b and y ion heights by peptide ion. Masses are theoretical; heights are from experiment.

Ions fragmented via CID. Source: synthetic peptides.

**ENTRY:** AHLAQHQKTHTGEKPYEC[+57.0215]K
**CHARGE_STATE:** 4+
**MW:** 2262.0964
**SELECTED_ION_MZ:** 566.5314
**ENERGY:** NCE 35
209.103, 130 [b2]
307.143, 120 [y2]
322.187, 70 [b3]
329.675, 10 [b6(2+)]
348.655, 70 [y5(2+)]
393.224, 40 [b4]
412.702, 30 [y6(2+)]
418.555, 10 [b11(3+)]
436.186, 10 [y3]
450.543, 10 [y11(3+)]
457.751, 30 [b8(2+)]
493.242, 20 [y12(3+)]
505.734, 20 [y8(2+)]
521.283, 30 [b5]
523.274, 210 [b14(3+)]
535.928, 30 [y13(3+)]
555.625, 60 [b15(3+)]
556.258, 70 [y9(2+)]
576.805, 20 [b10(2+)]
581.614, 40 [y14(3+)]
599.249, 30 [y4]
609.980, 10 [b16(3+)]
624.300, 30 [y15(3+)]
624.788, 40 [y10(2+)]
627.329, 20 [b11(2+)]
647.979, 290 [y16(3+)]
652.994, 220 [b17(3+)]
655.839, 10 [b12(2+)]
658.342, 40 [b6]
675.311, 50 [y11(2+)]
685.674, 1000 [y17(3+)]
696.302, 170 [y5]
706.338, 70 [b18(3+)]
720.361, 70 [b13(2+)]
731.360, 20 [y18(3+)]
739.359, 70 [y12(2+)]
784.408, 70 [b14(2+)]
786.401, 10 [b7]
803.388, 30 [y13(2+)]
871.918, 30 [y14(2+)]
END

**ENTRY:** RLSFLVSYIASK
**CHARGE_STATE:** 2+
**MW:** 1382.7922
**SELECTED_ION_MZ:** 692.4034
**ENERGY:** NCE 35
234.145, 177 [y2]
270.192, 24 [b2]
305.182, 153 [y3]
334.684, 24 [y6(2+)]
357.224, 35 [b3]
358.726, 35 [b6(2+)]
384.219, 24 [y7(2+)]
402.242, 24 [b7(2+)]
418.266, 118 [y4]
440.761, 24 [y8(2+)]
483.774, 35 [b8(2+)]
504.293, 94 [b4]
514.295, 47 [y9(2+)]
540.316, 106 [b9(2+)]
575.835, 118 [b10(2+)]
581.329, 82 [y5]
614.353, 71 [y11(2+)]
617.377, 1000 [b5]
619.351, 59 [b11(2+)]
668.361, 235 [y6]
716.445, 271 [b6]
767.430, 82 [y7]
803.477, 200 [b7]
880.514, 71 [y8]
966.541, 506 [b8]
1027.582, 35 [y9]
1079.625, 482 [b9]
1114.614, 24 [y10]
1150.662, 577 [b10]
1227.698, 59 [y11]
1237.694, 259 [b11]
END

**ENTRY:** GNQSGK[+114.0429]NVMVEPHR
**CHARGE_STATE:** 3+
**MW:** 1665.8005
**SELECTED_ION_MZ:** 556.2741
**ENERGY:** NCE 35
172.072, 40 [b2]
175.119, 60 [y1]
205.119, 50 [y3(2+)]
269.640, 10 [y4(2+)]
300.130, 60 [b3]
312.178, 70 [y2]
319.174, 90 [y5(2+)]
343.664, 80 [b6(2+)]
384.695, 220 [y6(2+)]
387.162, 100 [b4]
400.686, 40 [b7(2+)]
409.231, 710 [y3]
434.229, 90 [y7(2+)]
444.184, 30 [b5]
450.220, 140 [b8(2+)]
491.250, 110 [y8(2+)]
515.740, 130 [b9(2+)]
538.273, 1000 [y4]
565.275, 70 [b10(2+)]
612.319, 190 [y9(2+)]
629.796, 70 [b11(2+)]
637.342, 850 [y5]
640.830, 450 [y10(2+)]
678.322, 30 [b12(2+)]
684.346, 840 [y11(2+)]
686.322, 100 [b6]
746.852, 130 [b13(2+)]
748.375, 220 [y12(2+)]
768.382, 650 [y6]
800.365, 60 [b7]
805.397, 10 [y13(2+)]
867.451, 40 [y7]
899.433, 100 [b8]
981.493, 10 [y8]
1030.474, 50 [b9]
1129.542, 20 [b10]
END

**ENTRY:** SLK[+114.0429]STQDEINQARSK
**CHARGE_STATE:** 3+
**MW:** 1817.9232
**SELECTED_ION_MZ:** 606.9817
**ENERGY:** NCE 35
201.123, 30 [b2]
352.196, 20 [y6(2+)]
390.246, 10 [y3]
408.738, 40 [y7(2+)]
443.261, 230 [b3]
461.283, 20 [y4]
473.259, 60 [y8(2+)]
502.238, 40 [b8(2+)]
530.293, 20 [b4]
530.773, 20 [y9(2+)]
589.342, 80 [y5]
594.802, 130 [y10(2+)]
645.326, 120 [y11(2+)]
679.831, 50 [b11(2+)]
688.842, 1000 [y12(2+)]
703.385, 40 [y6]
715.350, 10 [b12(2+)]
793.400, 20 [b13(2+)]
809.911, 890 [y13(2+)]
816.469, 10 [y7]
836.916, 10 [b14(2+)]
874.427, 10 [b7]
945.511, 10 [y8]
END

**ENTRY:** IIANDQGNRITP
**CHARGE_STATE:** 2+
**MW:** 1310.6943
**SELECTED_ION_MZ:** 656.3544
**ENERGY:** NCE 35
217.118, 60 [y2]
227.175, 20 [b2]
298.213, 10 [b3]
412.255, 20 [b4]
486.303, 280 [y4]
491.757, 40 [b9(2+)]
527.282, 60 [b5]
543.270, 100 [y10(2+)]
548.299, 110 [b10(2+)]
598.823, 1000 [b11(2+)]
599.812, 430 [y11(2+)]
600.346, 40 [y5]
785.426, 50 [y7]
826.405, 10 [b8]
900.453, 20 [y8]
982.506, 40 [b9]
1014.496, 30 [y9]
1085.533, 50 [y10]
1095.591, 260 [b10]
1196.638, 190 [b11]
END

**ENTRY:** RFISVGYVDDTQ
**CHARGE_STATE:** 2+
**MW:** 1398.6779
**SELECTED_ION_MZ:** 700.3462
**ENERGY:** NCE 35
248.124, 80 [y2]
304.177, 40 [b2]
330.695, 10 [b6(2+)]
363.151, 40 [y3]
412.227, 20 [b7(2+)]
417.261, 330 [b3]
461.761, 90 [b8(2+)]
478.178, 190 [y4]
504.293, 180 [b4]
519.274, 10 [b9(2+)]
576.788, 130 [b10(2+)]
577.246, 650 [y5]
603.361, 670 [b5]
627.312, 1000 [b11(2+)]
660.383, 120 [b6]
740.310, 90 [y6]
797.331, 500 [y7]
823.446, 860 [b7]
896.400, 140 [y8]
922.515, 720 [b8]
983.432, 350 [y9]
1037.542, 170 [b9]
1096.516, 40 [y10]
1152.568, 220 [b10]
1253.616, 520 [b11]
END

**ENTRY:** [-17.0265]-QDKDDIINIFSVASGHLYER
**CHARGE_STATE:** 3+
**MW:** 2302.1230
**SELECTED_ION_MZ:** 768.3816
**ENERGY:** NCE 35
304.162, 40 [y2]
355.161, 30 [b3]
359.188, 110 [y5(2+)]
387.698, 50 [y6(2+)]
406.195, 30 [b7(2+)]
431.214, 100 [y7(2+)]
463.217, 50 [b8(2+)]
467.225, 460 [y3]
470.188, 210 [b4]
516.267, 100 [y9(2+)]
519.759, 230 [b9(2+)]
559.783, 180 [y10(2+)]
580.309, 280 [y4]
585.215, 280 [b5]
593.293, 70 [b10(2+)]
633.317, 360 [y11(2+)]
636.809, 80 [b11(2+)]
686.343, 30 [b12(2+)]
689.859, 160 [y12(2+)]
698.299, 350 [b6]
717.368, 270 [y5]
721.862, 20 [b13(2+)]
746.881, 560 [y13(2+)]
774.389, 290 [y6]
793.888, 90 [b15(2+)]
803.423, 680 [y14(2+)]
811.383, 310 [b7]
859.965, 380 [y15(2+)]
861.421, 1000 [y7]
862.418, 570 [b16(2+)]
917.478, 280 [y16(2+)]
918.960, 120 [b17(2+)]
925.426, 440 [b8]
932.458, 990 [y8]
974.992, 350 [y17(2+)]
1000.492, 30 [b18(2+)]
1031.527, 270 [y9]
1038.510, 350 [b9]
1065.013, 120 [b19(2+)]
1118.559, 390 [y10]
1185.579, 70 [b10]
1265.627, 210 [y11]
1272.611, 80 [b11]
1371.679, 30 [b12]
1378.711, 20 [y12]
1442.716, 10 [b13]
1492.754, 10 [y13]
1586.770, 10 [b15]
END